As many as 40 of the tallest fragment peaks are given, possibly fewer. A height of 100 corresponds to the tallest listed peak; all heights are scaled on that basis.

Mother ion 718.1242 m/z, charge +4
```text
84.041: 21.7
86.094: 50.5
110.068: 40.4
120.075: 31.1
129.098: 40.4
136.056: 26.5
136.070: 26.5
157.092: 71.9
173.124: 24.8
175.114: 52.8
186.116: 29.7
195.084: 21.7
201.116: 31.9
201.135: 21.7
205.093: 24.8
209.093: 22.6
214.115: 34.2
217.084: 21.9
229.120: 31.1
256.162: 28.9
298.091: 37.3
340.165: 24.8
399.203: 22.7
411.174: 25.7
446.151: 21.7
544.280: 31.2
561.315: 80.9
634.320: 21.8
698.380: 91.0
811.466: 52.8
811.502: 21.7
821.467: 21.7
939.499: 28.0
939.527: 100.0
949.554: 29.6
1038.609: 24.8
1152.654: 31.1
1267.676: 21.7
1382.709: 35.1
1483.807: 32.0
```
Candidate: GVVETSLNVGVVTMTDDNVQIHC(cam)LIR
Match probability: 90%
Close rivals: nothing close
PTMs: carbamidomethylation on C23; Molecular formula: C121H205N35O41S2; Monoisotopic mass: 2868.4474 Da; Matched intensity: 42%; Backbone bonds with an ion: 9 of 25
Fragment assignments: {"939.527": "y7", "698.380": "y5", "561.315": "y4", "811.466": "y6", "86.094": "imm(L/I)", "1382.709": "y11", "1152.654": "y9", "256.162": "b3", "939.499": "b10-NH3", "1038.609": "y8", "634.320": "y10^2", "446.151": "internal TDDN", "1267.676": "y10"}

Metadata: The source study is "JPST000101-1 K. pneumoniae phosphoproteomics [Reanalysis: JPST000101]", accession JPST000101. The specimen is from Klebsiella pneumoniae. Phosphoproteomics of bacteria using a phosphopeptide enrichment protocol designed to identify over 1000 phosphopeptides from a single bacterial sample, used to define serine/threonine phosphorylation motifs. Sample conditions: extract: phosphopeptide enrichment. For digestion, trypsin was used. Spectra were acquired on TripleTOF 5600.